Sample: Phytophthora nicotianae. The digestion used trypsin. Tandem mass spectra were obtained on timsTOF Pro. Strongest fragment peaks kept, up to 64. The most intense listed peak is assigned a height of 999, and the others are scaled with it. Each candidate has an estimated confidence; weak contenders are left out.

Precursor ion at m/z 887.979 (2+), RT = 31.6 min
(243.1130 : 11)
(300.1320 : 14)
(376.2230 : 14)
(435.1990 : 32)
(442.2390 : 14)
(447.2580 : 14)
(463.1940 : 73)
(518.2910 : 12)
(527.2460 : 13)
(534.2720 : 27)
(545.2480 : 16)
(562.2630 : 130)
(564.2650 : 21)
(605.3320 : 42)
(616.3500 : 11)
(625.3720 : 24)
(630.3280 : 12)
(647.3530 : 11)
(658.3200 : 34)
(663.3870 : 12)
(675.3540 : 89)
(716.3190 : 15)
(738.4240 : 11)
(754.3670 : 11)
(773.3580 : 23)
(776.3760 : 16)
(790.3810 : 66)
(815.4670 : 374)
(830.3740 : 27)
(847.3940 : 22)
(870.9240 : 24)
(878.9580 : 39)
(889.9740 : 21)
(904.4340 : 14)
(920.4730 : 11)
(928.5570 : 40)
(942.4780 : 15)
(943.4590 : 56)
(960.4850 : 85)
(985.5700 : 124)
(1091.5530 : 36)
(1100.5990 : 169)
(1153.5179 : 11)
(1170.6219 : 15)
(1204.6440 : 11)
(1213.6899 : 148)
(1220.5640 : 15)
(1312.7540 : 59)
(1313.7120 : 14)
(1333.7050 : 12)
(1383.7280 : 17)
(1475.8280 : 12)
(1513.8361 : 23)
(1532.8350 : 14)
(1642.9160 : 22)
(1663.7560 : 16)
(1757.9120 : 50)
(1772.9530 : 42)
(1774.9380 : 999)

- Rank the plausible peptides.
  1) NQGYVLDGLPISATQAK - confident

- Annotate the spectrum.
  243.1130 is b2+, 300.1320 is b3+, 376.2230 is int YVL, 435.1990 is a4+, 447.2580 is y4+, 463.1940 is b4+, 518.2910 is y5+, 534.2720 is a5+, 545.2480 is b5-NH3+, 562.2630 is b5+, 605.3320 is y6+, 647.3530 is a6+, 658.3200 is b6-NH3+, 675.3540 is b6+, 738.4240 is y14++, 773.3580 is b7-NH3+, 790.3810 is b7+, 815.4670 is y8+, 830.3740 is b8-NH3+, 847.3940 is b8+, 878.9580 is parent-H2O++, 928.5570 is y9+, 942.4780 is b9-H2O+, 943.4590 is b9-NH3+, 960.4850 is b9+, 985.5700 is y10+, 1100.5990 is y11+, 1170.6219 is b11+, 1213.6899 is y12+, 1312.7540 is y13+, 1475.8280 is y14+, 1532.8350 is y15+, 1642.9160 is y16-H2O+, 1774.9380 is parent+

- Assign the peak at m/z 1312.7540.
  m/z 1312.7540 represents y13+, namely the last 13 residues (VLDGLPISATQAK), charge 1+.

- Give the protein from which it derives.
  Adenylate kinase (L917_05616, W2LI07), residues 466 to 482 (shared; other genes: 2).